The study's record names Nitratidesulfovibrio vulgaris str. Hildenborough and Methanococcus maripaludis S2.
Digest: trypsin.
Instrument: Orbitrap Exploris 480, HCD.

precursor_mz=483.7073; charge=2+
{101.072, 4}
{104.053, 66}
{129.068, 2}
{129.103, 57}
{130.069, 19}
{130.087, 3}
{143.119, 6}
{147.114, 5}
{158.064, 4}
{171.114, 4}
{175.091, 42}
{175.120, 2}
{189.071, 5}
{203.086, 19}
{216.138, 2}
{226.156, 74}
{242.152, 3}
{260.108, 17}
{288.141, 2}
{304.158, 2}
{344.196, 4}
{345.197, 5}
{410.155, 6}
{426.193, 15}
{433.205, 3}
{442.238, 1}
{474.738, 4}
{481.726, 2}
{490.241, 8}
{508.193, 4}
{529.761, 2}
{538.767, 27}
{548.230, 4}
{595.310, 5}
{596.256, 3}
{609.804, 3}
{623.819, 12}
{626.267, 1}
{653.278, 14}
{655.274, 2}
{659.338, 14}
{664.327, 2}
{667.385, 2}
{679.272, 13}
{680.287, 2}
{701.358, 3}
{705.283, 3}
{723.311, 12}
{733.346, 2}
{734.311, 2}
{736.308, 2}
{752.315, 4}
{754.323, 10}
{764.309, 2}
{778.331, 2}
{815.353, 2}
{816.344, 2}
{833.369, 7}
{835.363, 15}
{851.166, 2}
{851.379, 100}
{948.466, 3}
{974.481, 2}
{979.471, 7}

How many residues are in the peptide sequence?
Residue count: 8.

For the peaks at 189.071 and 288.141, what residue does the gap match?
A residue mass of 99.068, that of valine (V), matches the observed gap of 99.070.

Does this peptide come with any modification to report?
Modifications to report: none.

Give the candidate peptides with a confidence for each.
- MGVMDEER | 0.99

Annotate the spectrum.
104.053: M immonium, 175.120: y_1, 189.071: b_2, 288.141: b_3, 304.158: y_2, 433.205: y_3, 548.230: y_4, 679.272: y_5, 778.331: y_6, 835.363: y_7

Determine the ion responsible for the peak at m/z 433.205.
You are looking at y_3 at m/z 433.205, which corresponds to the last 3 residues (EER), charge 1+.

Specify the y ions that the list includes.
y1, y2, y3, y4, y5, y6 and y7.